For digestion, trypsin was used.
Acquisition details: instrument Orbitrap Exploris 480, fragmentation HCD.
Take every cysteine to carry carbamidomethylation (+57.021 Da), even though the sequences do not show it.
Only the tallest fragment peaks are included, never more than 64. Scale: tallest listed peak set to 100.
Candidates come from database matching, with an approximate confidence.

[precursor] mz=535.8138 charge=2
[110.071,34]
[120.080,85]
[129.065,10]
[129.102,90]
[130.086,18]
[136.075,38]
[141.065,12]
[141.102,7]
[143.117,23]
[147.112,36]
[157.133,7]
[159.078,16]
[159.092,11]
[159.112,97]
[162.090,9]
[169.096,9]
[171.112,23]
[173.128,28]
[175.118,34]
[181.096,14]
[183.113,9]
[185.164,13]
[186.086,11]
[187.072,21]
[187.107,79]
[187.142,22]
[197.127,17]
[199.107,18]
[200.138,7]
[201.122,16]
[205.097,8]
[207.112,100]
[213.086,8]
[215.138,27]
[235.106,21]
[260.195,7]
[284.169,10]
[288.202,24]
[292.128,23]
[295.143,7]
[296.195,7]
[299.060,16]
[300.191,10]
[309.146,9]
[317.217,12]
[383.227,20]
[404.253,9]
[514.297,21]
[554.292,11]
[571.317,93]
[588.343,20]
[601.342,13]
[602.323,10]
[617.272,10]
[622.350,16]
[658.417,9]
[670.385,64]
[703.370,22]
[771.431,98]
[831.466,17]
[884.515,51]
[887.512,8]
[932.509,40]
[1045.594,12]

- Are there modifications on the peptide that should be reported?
  No, none to report.

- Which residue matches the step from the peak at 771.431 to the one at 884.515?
  Subtraction gives 113.084, which matches the residue mass of leucine or isoleucine (L/I) (113.084).

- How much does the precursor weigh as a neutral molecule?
  Neutral mass = 2 × (m/z − 1.00728) = 1069.613 Da.

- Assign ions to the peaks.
  175.118 → y1 +R
288.202 → y2 +L
514.297 → y4 +PE
571.317 → y5 +G
670.385 → y6 +V
771.431 → y7 +T
884.515 → y8 +I
187.107 → b2 +SV
300.191 → b3 +I
554.292 → y5-NH3
169.096 → b2-H2O
383.227 → b4-H2O
159.112 → a2

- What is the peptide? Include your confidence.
  SVITVGPELR, probability 0.99

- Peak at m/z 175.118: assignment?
  m/z 175.118 is due to y1, that is, the last residue (R), charge 1+.

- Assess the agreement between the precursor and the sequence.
  Error -0.1 ppm vs. calculated m/z 535.8139.

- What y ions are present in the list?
  y1, y2, y4, y5, y6, y7 and y8.

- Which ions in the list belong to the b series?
  b2 and b3.